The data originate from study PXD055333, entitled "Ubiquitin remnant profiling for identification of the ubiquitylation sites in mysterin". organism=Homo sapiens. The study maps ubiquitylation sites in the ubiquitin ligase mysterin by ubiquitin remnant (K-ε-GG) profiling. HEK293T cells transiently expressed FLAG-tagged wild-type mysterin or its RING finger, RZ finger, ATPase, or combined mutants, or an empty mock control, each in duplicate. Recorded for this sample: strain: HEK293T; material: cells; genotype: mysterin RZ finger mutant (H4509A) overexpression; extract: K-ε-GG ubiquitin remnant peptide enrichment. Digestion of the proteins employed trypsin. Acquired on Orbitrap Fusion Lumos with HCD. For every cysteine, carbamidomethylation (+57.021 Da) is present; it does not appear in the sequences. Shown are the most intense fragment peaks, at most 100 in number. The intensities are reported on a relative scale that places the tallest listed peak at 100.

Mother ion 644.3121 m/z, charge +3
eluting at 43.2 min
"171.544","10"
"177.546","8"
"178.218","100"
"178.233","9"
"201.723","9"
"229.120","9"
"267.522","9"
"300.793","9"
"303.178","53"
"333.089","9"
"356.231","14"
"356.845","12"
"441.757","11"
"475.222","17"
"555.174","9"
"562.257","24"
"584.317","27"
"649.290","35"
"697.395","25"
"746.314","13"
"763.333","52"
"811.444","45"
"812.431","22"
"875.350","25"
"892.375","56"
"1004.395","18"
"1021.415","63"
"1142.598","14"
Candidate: K[+114.0429]INNLNVEENSSGDQR
Confidence: firm
PTMs: a diglycine remnant of ubiquitin on K1
Precursor mass error: +0.2 ppm
Matched intensity: 67%
Bonds covered: 11 of 15
Protein: Melanoma-associated antigen D1 (MAGED1, Q9Y5V3)
Taxon: Homo sapiens
Neutral mass: 1929.914 Da
Residues whose order the peaks leave open: K1-I2, G13-D14, Q15-R16
Assignments:
int(VE)	229.120
y2	303.178
b2	356.231
y4	475.222
y5	562.257
b4	584.317
y6	649.290
b5	697.395
y7-17	746.314
y7	763.333
b6	811.444
y8-17	875.350
y8	892.375
y9-17	1004.395
y9	1021.415